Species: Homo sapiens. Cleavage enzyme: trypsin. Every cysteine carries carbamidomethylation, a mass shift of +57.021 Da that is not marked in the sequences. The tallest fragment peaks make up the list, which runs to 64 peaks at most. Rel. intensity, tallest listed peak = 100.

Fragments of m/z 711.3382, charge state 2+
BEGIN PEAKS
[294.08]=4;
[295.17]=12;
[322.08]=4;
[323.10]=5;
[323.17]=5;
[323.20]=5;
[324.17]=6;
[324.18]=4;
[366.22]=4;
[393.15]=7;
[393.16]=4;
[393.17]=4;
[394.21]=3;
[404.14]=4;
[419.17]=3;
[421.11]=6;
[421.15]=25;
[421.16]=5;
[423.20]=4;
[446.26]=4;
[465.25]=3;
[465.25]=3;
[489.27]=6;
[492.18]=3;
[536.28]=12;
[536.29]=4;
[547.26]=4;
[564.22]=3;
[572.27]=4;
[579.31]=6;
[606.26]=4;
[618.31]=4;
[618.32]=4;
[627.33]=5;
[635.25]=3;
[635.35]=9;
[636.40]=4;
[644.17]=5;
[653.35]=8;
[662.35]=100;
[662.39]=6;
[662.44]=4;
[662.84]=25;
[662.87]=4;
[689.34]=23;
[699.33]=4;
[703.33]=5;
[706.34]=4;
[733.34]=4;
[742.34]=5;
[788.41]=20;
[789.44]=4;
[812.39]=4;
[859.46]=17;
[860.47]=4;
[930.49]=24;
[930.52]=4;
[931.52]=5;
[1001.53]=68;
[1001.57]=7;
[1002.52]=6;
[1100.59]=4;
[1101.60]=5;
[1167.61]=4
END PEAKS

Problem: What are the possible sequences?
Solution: S[Phospho]PGVAAAVAEDGGLK
How sure: secure

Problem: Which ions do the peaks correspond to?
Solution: 294.08 (a3) | 322.08 (b3) | 323.17 (b4-H3PO4) | 393.15 (a4) | 394.21 (b5-H3PO4) | 421.15 (b4) | 465.25 (b6-H3PO4) | 489.27 (y5) | 492.18 (b5) | 536.28 (b7-H3PO4) | 579.31 (y13(2+)) | 618.31 (y6) | 635.35 (b8-H3PO4) | 662.35 (parent-H3PO4(2+)) | 689.34 (y7) | 733.34 (b8) | 788.41 (y8) | 859.46 (y9) | 930.49 (y10) | 1001.53 (y11) | 1100.59 (y12)